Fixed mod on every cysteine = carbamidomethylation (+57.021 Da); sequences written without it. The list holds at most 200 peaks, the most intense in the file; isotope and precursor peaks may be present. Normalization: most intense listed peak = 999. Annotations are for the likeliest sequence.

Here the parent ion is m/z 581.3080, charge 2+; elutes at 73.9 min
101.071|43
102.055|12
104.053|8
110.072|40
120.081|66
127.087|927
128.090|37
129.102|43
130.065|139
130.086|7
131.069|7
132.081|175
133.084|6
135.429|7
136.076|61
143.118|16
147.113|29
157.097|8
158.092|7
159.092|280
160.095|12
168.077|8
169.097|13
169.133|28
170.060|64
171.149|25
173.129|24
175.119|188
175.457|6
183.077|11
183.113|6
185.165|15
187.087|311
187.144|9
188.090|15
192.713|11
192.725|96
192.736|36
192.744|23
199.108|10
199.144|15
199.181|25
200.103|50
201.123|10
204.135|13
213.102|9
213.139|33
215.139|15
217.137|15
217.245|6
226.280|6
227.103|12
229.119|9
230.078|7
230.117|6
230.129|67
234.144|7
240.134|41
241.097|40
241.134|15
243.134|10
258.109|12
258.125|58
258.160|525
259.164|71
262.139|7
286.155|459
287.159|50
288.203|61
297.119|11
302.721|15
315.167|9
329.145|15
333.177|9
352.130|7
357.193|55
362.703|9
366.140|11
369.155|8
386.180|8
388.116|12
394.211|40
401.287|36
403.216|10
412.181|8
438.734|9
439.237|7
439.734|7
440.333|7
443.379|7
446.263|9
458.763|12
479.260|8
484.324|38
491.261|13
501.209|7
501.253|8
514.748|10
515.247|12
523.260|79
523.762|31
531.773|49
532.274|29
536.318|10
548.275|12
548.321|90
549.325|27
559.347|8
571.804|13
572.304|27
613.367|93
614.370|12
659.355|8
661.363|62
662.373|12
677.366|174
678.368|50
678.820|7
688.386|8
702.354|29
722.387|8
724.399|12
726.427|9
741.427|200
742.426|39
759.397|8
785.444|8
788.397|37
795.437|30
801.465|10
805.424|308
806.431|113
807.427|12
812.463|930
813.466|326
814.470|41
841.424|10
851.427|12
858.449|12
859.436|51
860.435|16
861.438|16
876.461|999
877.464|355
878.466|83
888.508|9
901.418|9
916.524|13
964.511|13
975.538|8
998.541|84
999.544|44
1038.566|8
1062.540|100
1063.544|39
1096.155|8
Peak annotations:
mz,ion
175.12,y1 +R
288.20,y2 +L
401.29,y3 +L
548.32,y4 +M[Oxidation]
677.37,y5 +E
805.42,y6 +Q
403.22,y6++
876.46,y7 +A
438.73,y7++
1062.54,y8 +W
531.77,y8++
286.16,b2 +VW
357.19,b3 +A
158.09,y1-NH3
484.32,y4-CH4SO
613.37,y5-CH4SO
659.36,y5-H2O
741.43,y6-CH4SO
788.40,y6-NH3
394.21,y6-H2O++
812.46,y7-CH4SO
858.45,y7-H2O
859.44,y7-NH3
998.54,y8-CH4SO
523.26,y8-NH3++
258.16,a2
572.30,parent-H2O++
200.10,internal AQ
230.13,internal WA-CO
258.11,internal QE
258.13,internal WA
329.15,internal AQE
386.18,internal WAQ
101.07,imm Q
102.06,imm E
104.05,imm M
159.09,imm W
160.10,imm W iso1
259.16,a2 iso1
287.16,b2 iso1
439.24,y7++ iso1
523.76,y8-NH3++ iso1
532.27,y8++ iso1
549.33,y4 iso1
614.37,y5-CH4SO iso1
678.37,y5 iso1
742.43,y6-CH4SO iso1
806.43,y6 iso1
807.43,y6 iso2
813.47,y7-CH4SO iso1
814.47,y7-CH4SO iso2
860.44,y7-NH3 iso1
861.44,y7-NH3 iso2
877.46,y7 iso1
878.47,y7 iso2
999.54,y8-CH4SO iso1
1063.54,y8 iso1
Suggested sequence: VWAQEM[Oxidation]LLR (99%)
Modifications: oxidation on M6 | Calculated mass: 1160.6012 Da | Mass error: +0.2 ppm | Bonds covered: 8 of 8 | Measured neutral mass: 1160.601 Da

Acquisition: Organism(s): Homo sapiens. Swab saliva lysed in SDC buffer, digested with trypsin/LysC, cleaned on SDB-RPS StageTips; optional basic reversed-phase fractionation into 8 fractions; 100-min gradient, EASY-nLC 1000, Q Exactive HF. Sample conditions: material: saliva; clinical group: healthy; fraction: 5. The digestion used trypsin. The experiment used HCD for fragmentation.